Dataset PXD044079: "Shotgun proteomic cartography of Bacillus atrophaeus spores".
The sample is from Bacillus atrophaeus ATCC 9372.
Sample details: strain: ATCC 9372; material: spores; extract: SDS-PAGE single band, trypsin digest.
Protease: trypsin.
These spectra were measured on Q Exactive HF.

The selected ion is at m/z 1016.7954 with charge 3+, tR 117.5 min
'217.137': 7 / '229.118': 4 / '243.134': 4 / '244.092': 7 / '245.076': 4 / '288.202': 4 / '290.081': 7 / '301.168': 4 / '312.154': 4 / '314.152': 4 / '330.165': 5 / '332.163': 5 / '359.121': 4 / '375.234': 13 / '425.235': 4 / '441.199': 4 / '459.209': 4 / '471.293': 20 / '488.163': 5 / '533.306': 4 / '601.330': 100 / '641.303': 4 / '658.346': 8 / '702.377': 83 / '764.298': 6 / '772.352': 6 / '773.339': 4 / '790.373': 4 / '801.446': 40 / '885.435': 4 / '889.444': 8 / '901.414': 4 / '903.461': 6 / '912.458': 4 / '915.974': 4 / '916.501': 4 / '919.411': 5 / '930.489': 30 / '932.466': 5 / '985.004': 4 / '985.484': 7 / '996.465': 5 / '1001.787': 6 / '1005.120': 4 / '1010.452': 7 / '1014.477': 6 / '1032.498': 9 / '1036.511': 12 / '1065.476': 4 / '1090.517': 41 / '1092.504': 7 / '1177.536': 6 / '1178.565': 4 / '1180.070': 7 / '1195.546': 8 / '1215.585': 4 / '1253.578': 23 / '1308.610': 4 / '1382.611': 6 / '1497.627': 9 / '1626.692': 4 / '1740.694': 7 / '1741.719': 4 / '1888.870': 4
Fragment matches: 601.330 -> y(5) | 702.377 -> y(6) | 1090.517 -> y(9) | 801.446 -> y(7) | 930.489 -> y(8) | 1253.578 -> y(10) | 375.234 -> y(3) | 1032.498 -> b(9) | 1195.546 -> b(10) | 244.092 -> internal-NE | 290.081 -> internal-C(cam)E | 217.137 -> a(2) | 1382.611 -> y(11) | 1014.477 -> b(9)-H2O | 772.352 -> b(7)-H2O | 1177.536 -> b(10)-H2O | 330.165 -> internal-SLE | 488.163 -> internal-NEDE | 332.163 -> b(3) | 314.152 -> b(3)-H2O | 312.154 -> internal-SLE-H2O | 301.168 -> y(5)++ | 1626.692 -> y(13) | 459.209 -> internal-SLEE | 245.076 -> internal-ED | 288.202 -> y(2) | 885.435 -> b(8)-H2O | 243.134 -> internal-LE | 359.121 -> internal-NED | 229.118 -> internal-EV
Peptide call: IMSLEESLEYLNEDEYC(cam)EVTPESIR
Estimated confidence: very strong
Lower-ranked matches: none
PTMs: carbamidomethylation on C17; Molecular formula: C130H202N30O50S2; Error: +0.5 ppm; Explained intensity: 70%; Cleavages seen: 13 of 24; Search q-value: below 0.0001; Source protein: Large ribosomal subunit assembly factor BipA (bipA, A0ABM5LW21); Location: 564-588; Taxon: Bacillus atrophaeus; Neutral mass: 3047.364 Da